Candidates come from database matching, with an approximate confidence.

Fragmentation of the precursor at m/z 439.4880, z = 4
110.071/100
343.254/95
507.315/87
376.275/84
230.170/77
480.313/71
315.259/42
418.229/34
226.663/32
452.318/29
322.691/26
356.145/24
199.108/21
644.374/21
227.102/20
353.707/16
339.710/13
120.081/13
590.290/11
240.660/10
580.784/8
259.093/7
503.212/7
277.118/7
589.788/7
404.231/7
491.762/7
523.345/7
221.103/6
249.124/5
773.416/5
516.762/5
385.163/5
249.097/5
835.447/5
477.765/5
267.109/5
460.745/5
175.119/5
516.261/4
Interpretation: (tmt)-LHPEEFEHMK(tmt)
Chance of being right: 99%
Not ruled out: none in contention
Mods: a TMT 6/10/11-plex tag on the N-terminus and a TMT 6/10/11-plex tag on K10; Chemical formula: C74[13C]8H125N17[15N]2O21S; Precursor mass error: +0.1 ppm; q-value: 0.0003; Observed mass: 1753.923 Da; Specificity: one end was not made by the enzyme; Order not shown by the fragments: none
Fragment assignments:
y1	376.275
y2	507.315
y3	644.374
y3^2	322.691
y4	773.416
y5^2	460.745
y7^2	589.788
b1	343.254
b2	480.313
b2^2	240.660
b4^2	353.707
b5	835.447
b5^2	418.229
b6^2	491.762
y6-18^2	516.261
y7-18^2	580.784
a1	315.259
a2	452.318
internal PE-28	199.108
internal PE	227.102
internal EH-18	249.097
internal EF-28	249.124
internal EE	259.093
internal EH	267.109
internal EF	277.118
internal PEE	356.145
internal PEEF	503.212
imm(H)	110.071
imm(F)	120.081
tag ion	230.170
y6-18^2+i	516.762

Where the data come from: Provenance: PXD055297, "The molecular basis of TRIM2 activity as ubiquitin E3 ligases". The study covers Homo sapiens and Mus musculus. Recorded for this sample: method: TMT isobaric labelling, high pH reversed-phase fractionation, nanoLC-MS/MS DDA; fraction: fraction 11. Protease used: trypsin. Fragmentation was carried out by HCD.